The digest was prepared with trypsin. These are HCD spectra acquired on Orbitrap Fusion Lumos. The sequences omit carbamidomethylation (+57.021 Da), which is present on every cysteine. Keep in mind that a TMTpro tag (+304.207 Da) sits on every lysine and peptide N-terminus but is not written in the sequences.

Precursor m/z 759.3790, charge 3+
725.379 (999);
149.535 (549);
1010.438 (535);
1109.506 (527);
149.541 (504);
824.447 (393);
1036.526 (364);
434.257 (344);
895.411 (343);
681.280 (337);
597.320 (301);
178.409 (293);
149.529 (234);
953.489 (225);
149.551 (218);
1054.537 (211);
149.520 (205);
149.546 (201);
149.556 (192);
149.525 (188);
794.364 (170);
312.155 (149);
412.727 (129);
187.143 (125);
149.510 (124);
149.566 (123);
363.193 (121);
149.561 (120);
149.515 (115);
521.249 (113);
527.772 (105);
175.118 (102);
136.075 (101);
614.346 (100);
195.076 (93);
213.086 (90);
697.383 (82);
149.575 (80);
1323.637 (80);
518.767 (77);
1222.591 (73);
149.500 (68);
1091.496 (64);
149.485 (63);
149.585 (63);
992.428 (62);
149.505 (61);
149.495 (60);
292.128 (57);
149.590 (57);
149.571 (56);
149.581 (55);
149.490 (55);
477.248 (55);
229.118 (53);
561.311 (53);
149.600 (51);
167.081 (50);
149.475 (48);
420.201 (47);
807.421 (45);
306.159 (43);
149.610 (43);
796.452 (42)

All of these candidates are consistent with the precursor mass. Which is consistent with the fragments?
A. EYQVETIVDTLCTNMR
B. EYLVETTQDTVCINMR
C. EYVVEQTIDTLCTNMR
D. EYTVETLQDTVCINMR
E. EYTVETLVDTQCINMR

A: EYQVETIVDTLCTNMR. Count of matched b and y ions: 17 for A, 5 for B, 10 for C, 5 for D and 5 for E.

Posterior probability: 99%
Interpreted peaks: 136.075 (immonium Y), 175.118 (y1+), 229.118 (internal VE), 292.128 (internal YQ), 306.159 (y2+), 420.201 (y3+), 434.257 (b1+), 521.249 (y4+), 597.320 (b2+), 681.280 (y5+), 697.383 (a3+), 725.379 (b3+), 794.364 (y6+), 796.452 (a4+), 807.421 (b4-NH3+), 824.447 (b4+), 895.411 (y7+), 953.489 (b5+), 992.428 (y8-H2O+), 1010.438 (y8+), 1036.526 (b6-H2O+), 1054.537 (b6+), 1091.496 (y9-H2O+), 1109.506 (y9+), 1222.591 (y10+), 1323.637 (y11+)